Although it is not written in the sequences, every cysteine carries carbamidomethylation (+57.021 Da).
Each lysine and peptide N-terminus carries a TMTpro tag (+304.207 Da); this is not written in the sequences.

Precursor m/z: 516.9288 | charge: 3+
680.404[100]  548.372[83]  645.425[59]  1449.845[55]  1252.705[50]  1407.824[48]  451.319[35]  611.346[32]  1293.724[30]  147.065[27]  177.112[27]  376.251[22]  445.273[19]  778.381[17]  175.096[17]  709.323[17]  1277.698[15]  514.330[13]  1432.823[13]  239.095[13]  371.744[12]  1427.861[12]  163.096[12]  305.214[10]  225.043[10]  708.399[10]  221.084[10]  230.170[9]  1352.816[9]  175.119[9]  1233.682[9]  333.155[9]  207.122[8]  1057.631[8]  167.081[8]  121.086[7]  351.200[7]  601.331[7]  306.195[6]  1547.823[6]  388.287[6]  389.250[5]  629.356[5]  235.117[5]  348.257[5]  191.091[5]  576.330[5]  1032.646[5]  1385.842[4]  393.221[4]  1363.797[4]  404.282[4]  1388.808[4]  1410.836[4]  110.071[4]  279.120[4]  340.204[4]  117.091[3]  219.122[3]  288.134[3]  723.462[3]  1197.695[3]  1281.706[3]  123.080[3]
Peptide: AS[Phospho]PS[Phospho]PPPK
How sure: 99%
PTMs: phosphorylation on S2 and phosphorylation on S4
Elemental formula: C51[13C]14H109N11[15N]4O23P2
Calculated mass: 1547.7647 Da
Explained intensity: 27%
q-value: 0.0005
Species: Mus musculus
Neutral mass: 1547.765 Da
Order not fixed by the main ion series: S2-S4
Marked peaks: y1 451.319 | y2 548.372 | y3 645.425 | y4^2 371.744 | b1 376.251 | b2-H3PO4 445.273 | b4-H3PO4 709.323 | a1 348.257 | whole tag 305.214

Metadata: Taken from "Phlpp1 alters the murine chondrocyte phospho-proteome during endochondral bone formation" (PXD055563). The sample was sourced from Mus musculus. The sample: material: chondrocytes; extract: phosphopeptide enriched (Fe-NTA); fraction: 12. Protein cleavage by trypsin. Instrument for these spectra: Orbitrap Fusion Lumos.